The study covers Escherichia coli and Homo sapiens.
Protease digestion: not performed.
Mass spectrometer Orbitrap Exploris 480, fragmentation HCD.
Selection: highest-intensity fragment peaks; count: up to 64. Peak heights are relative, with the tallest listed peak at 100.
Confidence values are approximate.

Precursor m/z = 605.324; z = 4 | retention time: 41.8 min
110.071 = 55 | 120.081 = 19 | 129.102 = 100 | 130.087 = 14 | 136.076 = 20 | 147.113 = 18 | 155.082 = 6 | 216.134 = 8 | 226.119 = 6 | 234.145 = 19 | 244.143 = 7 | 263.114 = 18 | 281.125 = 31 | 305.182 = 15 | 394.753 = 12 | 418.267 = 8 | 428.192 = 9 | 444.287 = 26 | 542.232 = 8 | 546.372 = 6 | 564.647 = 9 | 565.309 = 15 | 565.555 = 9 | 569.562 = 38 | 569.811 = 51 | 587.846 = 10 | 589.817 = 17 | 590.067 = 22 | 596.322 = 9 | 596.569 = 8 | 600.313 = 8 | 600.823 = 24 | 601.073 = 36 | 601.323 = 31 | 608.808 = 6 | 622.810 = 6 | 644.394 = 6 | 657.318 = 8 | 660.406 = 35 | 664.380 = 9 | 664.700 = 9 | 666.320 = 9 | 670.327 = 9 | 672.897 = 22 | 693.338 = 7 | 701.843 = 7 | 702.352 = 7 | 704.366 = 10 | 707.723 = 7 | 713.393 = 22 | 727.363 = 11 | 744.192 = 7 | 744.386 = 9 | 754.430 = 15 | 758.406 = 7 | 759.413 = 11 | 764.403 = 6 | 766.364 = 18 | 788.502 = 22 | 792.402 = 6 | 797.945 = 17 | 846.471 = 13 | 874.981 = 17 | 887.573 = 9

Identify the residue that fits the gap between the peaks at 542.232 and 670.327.
For a gap of 128.095, the match is lysine (K), with residue mass 128.095.

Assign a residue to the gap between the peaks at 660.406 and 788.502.
Subtraction gives 128.096, which matches the residue mass of lysine (K) (128.095).

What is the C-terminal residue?
K, that is, lysine.

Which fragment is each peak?
- imm(H), 110.071
- imm(F), 120.081
- y1-H2O, 129.102
- y1-NH3, 130.087
- imm(Y), 136.076
- y1, 147.113
- int GP, 155.082
- y2-H2O, 216.134
- y2, 234.145
- b2-H2O, 263.114
- b2, 281.125
- y3, 305.182
- y7++, 394.753
- y4, 418.267
- b3, 428.192
- y8++, 444.287
- b4, 542.232
- y16+++, 564.647
- y21++++, 569.562
- y21++++ isotope, 569.811
- y11++, 587.846
- prec-H2O++++, 600.823
- prec-NH3++++, 601.073
- prec-NH3++++ isotope, 601.323
- b11++, 622.810
- y12++, 644.394
- b12-H2O++, 657.318
- y6, 660.406
- b12++, 666.320
- b5, 670.327
- y13++, 672.897
- b13++, 701.843
- y20+++, 713.393
- y14++, 754.430
- b14++, 766.364
- y7, 788.502
- y15++, 797.945
- y16++, 846.471
- y17++, 874.981
- y8, 887.573

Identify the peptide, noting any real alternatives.
[Acetyl]-THFNKGPSYGLSAEVKNKIASK (prob. 99%)